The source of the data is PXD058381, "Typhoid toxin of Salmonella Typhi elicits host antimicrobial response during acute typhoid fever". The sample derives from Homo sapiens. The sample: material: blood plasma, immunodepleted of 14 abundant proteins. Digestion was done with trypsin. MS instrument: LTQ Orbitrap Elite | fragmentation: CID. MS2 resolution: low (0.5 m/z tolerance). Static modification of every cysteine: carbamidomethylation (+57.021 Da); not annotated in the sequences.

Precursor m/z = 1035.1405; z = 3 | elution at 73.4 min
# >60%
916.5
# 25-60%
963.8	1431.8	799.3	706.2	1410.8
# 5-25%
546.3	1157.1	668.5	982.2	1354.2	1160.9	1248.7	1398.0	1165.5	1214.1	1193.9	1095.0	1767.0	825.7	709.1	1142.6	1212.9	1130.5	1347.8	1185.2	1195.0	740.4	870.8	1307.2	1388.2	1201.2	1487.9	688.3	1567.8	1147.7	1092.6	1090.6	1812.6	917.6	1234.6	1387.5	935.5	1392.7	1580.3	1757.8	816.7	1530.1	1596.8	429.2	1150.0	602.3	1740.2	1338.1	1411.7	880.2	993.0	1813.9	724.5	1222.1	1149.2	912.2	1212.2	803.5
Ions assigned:
668.5 y5
916.5 y7
1410.8 y11
1596.8 y13
935.5 y15^2+
1092.6 y18^2+
1214.1 y20^2+
1487.9 y25^2+
1234.6 b11
1347.8 b12
1142.6 y9-18
1392.7 y11-18
1147.7 y19-18^2+
546.3 b5-18
963.8 b17-18^2+
917.6 y7 M+1
1411.7 y11 M+1
Suggested sequence: ELSSFIDKGQELCADYSEN(deam)TFTEYKK, probability 85% or something else, probability 15%
PTMs: deamidation on N19
Formula: C136H203N31O50S
Monoisotopic mass: 3102.4016 Da
Precursor error: -0.6 ppm
Intensity explained: 33%
Source protein: Vitamin D-binding protein (GC, P02774)
Protein positions: 395-420
Precursor neutral mass: 3102.400 Da
Order taken from the database: L2-I6, D7-K8, G9-E11, A14-D15, Y16-N19, T20-F21, T22-K26